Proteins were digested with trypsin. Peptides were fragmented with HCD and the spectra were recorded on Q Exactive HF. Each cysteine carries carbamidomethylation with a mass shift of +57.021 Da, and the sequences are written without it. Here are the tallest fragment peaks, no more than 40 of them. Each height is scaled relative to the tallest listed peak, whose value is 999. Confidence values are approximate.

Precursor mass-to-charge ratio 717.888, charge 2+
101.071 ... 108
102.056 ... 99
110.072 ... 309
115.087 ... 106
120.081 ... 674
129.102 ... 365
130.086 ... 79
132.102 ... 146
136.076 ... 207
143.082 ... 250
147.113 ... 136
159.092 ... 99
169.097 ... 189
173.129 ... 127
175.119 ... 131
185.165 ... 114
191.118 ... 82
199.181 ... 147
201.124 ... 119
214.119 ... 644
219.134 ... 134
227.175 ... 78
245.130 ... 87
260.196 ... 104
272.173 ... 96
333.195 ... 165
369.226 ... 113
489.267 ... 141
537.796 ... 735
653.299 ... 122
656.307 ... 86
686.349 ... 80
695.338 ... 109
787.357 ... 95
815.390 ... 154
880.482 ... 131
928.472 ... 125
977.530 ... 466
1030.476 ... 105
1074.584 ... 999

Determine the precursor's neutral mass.
The m/z less the proton mass (1.00728), all multiplied by 2, is 1433.761 Da.

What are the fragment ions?
y(1) = 147.113, y(2) = 260.196, y(8) = 880.482, y(9) = 977.530, y(9)^2+ = 489.267, y(10) = 1074.584, y(10)^2+ = 537.796, b(2) = 143.082, b(3) = 214.119, y(1)-H2O = 129.102, y(1)-NH3 = 130.086, a(2) = 115.087, internal SI-CO = 173.129, internal SI = 201.124, internal FP = 245.130, immonium E = 102.056, immonium F = 120.081

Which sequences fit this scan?
AAAFPPGFSISEIK - 99%